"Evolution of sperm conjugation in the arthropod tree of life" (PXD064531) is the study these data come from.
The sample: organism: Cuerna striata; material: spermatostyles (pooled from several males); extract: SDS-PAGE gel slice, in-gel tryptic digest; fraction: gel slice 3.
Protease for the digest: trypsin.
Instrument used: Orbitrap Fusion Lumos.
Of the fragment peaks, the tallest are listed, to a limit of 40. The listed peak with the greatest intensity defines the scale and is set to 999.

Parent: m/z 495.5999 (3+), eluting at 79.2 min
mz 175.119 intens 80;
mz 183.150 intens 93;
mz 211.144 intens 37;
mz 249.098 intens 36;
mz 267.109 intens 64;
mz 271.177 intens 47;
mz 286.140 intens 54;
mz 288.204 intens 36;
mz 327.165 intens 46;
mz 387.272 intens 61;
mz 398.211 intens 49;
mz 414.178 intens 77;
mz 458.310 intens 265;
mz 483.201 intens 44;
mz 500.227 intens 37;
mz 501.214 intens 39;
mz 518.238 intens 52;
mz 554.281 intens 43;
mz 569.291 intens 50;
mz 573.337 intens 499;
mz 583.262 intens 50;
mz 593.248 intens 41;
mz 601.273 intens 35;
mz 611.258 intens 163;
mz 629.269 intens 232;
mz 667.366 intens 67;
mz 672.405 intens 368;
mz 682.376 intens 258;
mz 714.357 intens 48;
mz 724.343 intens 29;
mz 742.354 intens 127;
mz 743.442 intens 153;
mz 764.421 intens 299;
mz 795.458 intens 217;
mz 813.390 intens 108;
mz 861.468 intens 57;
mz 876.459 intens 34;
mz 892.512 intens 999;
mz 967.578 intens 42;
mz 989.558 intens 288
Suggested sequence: EHFSQLAVDAVLR
P(correct): 0.99
Mass error: -0.3 ppm | Intensity explained: 49% | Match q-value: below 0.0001 | From protein: T-complex protein 1 subunit beta (g.11956, A0A1B6GB87) | Protein positions: 176-188 | Residues whose order the peaks leave open: E1-H2
Peak annotations: 175.119 y1, 249.098 b2-H2O, 267.109 b2, 271.177 y2-NH3, 286.140 internal-AVD, 288.204 y2, 387.272 y3, 414.178 b3, 458.310 y4, 483.201 b4-H2O, 500.227 internal-HFSQ, 501.214 b4, 573.337 y5, 601.273 a5, 611.258 b5-H2O, 629.269 b5, 672.405 y6, 714.357 a6, 724.343 b6-H2O, 742.354 b6, 743.442 y7, 813.390 b7